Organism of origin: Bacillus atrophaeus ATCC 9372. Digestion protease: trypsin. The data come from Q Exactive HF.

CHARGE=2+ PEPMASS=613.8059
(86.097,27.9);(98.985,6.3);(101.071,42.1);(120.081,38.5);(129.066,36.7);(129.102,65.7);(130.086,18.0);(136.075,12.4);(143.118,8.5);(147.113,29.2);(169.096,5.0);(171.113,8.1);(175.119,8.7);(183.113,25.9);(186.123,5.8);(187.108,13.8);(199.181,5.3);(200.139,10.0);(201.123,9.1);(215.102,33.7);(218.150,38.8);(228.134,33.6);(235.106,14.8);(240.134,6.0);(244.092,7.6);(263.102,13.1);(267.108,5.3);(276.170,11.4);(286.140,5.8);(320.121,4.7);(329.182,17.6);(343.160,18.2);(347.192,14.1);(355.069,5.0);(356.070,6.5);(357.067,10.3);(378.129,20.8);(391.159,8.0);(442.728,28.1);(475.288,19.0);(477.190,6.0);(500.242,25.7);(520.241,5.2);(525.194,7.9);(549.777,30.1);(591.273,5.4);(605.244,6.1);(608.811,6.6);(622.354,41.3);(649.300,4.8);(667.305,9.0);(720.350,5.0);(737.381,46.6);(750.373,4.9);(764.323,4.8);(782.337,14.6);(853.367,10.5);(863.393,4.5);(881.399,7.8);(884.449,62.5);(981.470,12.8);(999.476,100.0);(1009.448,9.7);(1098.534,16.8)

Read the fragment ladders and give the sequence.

A precursor at m/z 613.8059 with charge 2+ means a neutral mass of 1225.597 Da.

Reading the y ions from the C-terminus, with water plus a proton (19.018) as the start:
y1 147.113: +128.095 = K
y2 218.150: +71.037 = A
y3 347.192: +129.042 = E
y4 475.288: +128.096 = K
y5 622.354: +147.066 = F
y6 737.381: +115.027 = D
y7 884.449: +147.068 = F
y8 999.476: +115.027 = D
y9 1098.534: +99.058 = V
From the last y ion to the intact peptide (MH+): 128.07 = tentatively Q, or A + G, order unknown

The b ions, taken from the N-terminus, build up from a proton (1.007):
b 129.066: +128.059 = tentatively Q, or A + G, order unknown
b 228.134: +99.068 = V
b 343.160: +115.026 = D

From these steps alone: [gap 128.059]VDFDFKEAK.

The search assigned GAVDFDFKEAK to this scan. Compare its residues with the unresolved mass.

The gap of 128.059 is GA, calculated 128.059.
The whole peptide comes to 1225.598 Da, against 1225.597 measured.

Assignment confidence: 99%
What each peak is: 147.113: y1, 218.150: y2, 347.192: y3, 475.288: y4, 622.354: y5, 737.381: y6, 884.449: y7, 442.728: y7^2, 999.476: y8, 500.242: y8^2, 1098.534: y9, 549.777: y9^2, 129.066: b2, 228.134: b3, 343.160: b4, 129.102: y1-18, 130.086: y1-17, 201.123: y2-17, 329.182: y3-18, 720.350: y6-17, 981.470: y8-18, 863.393: b8-17, 101.071: a2, 200.139: a3, 143.118: int. AV-28, 171.113: int. AV, 187.108: int. VD-28, 215.102: int. VD, 235.106: int. DF-28, 263.102: int. DF, 276.170: int. FK, 286.140: int. AVD, 378.129: int. DFD, 520.241: int. DFKE, 525.194: int. DFDF, 120.081: imm(F)